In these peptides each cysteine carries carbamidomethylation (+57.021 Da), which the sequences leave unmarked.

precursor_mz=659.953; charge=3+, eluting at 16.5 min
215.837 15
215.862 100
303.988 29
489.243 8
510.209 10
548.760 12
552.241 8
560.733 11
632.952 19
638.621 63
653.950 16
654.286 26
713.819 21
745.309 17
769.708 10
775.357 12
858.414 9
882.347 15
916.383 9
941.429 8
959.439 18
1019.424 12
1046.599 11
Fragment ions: 552.241 = y4, 882.347 = y7, 1019.424 = y8, 510.209 = y8++, 560.733 = y9++, 745.309 = b6, 959.439 = b8, 548.760 = b9++, 713.819 = b12++, 916.383 = b15++, 941.429 = b8-H2O, 638.621 = p-CH4SO+++, 653.950 = p-H2O+++, 654.286 = p-NH3+++
Top candidate: REESNEITHSQDM[Oxidation]EEK
Confidence: 90%
Modifications: oxidation on M13
Molecular formula: C77H124N24O35S
Explained intensity: 54%
Backbone bonds with an ion: 6 of 15
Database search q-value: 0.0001
Organism: Bos taurus
Measured neutral mass: 1976.837 Da

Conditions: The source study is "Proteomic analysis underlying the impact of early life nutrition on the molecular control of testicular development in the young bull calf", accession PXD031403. The origin of the sample is Bos taurus. Sample conditions: material: testes parenchyma. The protease used was trypsin. Instrument used: Q Exactive. Fragmentation used: HCD.